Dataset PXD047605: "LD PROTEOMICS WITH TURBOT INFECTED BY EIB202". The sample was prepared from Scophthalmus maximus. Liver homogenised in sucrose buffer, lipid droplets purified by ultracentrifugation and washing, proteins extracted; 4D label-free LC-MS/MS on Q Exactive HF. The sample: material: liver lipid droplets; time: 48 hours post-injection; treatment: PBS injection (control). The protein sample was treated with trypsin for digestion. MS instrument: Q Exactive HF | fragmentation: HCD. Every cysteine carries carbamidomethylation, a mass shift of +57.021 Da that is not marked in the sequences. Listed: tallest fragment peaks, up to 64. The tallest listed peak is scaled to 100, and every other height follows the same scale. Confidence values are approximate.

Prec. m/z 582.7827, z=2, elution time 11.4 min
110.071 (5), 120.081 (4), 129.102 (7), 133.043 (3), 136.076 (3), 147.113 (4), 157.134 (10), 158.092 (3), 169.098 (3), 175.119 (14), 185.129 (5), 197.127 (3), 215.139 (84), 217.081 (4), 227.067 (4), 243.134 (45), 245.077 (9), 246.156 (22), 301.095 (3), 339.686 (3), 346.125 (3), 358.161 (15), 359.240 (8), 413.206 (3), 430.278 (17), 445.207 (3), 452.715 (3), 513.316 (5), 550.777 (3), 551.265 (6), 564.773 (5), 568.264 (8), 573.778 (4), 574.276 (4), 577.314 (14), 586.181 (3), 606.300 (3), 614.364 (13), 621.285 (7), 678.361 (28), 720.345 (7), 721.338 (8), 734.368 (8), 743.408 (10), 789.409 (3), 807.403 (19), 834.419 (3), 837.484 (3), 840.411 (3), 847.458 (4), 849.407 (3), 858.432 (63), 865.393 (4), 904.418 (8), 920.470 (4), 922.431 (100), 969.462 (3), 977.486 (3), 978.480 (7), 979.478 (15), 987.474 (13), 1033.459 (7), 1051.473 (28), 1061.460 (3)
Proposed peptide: LEDETM[Oxidation]AIAR (99%)
PTMs: oxidation on M6
Matched intensity: 79%
Neutral mass: 1163.551 Da
Residues the ladder does not order: none
Peak assignments:
AI-CO internal	157.134
y1-NH3	158.092
y1	175.119
AI internal	185.129
a2	215.139
ED-CO internal	217.081
ED-H2O internal	227.067
b2	243.134
ED internal	245.077
y2	246.156
y6²⁺	339.686
DET internal	346.125
b3	358.161
y3	359.240
y4	430.278
y8-H2O²⁺	452.715
y5-CH4SO	513.316
prec-H2O²⁺	573.778
prec-H2O²⁺ 13C	574.276
y5	577.314
y6-CH4SO	614.364
y6	678.361
y7-CH4SO	743.408
y7	807.403
y8-CH4SO	858.432
y8-H2O	904.418
y8	922.431
y9-CH4SO	987.474
y9-H2O	1033.459
y9	1051.473